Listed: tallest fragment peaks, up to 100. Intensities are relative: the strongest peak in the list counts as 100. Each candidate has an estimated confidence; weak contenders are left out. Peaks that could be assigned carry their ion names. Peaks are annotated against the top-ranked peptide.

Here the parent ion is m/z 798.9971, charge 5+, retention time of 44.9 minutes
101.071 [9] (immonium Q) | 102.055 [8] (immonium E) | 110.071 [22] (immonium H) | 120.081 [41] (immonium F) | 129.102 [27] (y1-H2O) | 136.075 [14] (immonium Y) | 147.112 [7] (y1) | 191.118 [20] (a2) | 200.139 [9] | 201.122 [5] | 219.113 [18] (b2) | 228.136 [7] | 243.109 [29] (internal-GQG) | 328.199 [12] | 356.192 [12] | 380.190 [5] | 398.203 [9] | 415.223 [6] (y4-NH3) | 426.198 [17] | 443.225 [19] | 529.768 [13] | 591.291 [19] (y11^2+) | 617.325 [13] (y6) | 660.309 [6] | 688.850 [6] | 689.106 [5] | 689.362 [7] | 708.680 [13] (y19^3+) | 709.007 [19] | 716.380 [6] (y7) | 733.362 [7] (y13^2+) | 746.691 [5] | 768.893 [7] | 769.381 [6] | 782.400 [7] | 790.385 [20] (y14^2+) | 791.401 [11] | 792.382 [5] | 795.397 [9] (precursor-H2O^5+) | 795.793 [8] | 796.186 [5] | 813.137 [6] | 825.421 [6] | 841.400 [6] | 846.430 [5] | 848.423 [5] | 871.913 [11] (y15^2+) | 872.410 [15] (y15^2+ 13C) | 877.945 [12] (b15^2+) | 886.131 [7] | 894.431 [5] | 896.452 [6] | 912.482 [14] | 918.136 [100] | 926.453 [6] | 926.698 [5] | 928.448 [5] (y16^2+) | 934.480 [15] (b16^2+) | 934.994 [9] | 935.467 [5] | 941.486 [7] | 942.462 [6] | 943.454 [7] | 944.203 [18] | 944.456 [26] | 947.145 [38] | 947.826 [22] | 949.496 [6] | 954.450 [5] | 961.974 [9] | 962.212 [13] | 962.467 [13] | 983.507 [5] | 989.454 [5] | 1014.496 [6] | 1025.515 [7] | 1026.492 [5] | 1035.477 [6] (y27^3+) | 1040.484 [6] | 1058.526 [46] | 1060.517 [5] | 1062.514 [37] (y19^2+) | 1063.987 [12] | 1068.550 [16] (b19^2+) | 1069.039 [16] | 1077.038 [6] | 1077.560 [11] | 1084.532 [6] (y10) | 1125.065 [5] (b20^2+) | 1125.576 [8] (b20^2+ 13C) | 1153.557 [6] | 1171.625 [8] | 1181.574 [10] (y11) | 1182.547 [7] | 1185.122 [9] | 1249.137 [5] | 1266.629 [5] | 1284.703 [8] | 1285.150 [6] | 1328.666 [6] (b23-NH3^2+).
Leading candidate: FAAQVLKEDLELMEHLPGNLYNFHPGC[Propionamide]HVGQGVEK, probability 0.35; else none of these, probability 0.65

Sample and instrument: Sample: Akkermansia muciniphila ATCC BAA-835. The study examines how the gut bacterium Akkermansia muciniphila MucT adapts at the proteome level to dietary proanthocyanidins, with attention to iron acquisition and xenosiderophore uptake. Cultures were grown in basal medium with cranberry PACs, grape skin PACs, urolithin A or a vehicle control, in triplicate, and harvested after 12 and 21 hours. Digestion of the proteins employed trypsin. Spectra were acquired by HCD fragmentation; the instrument was Orbitrap Exploris 480.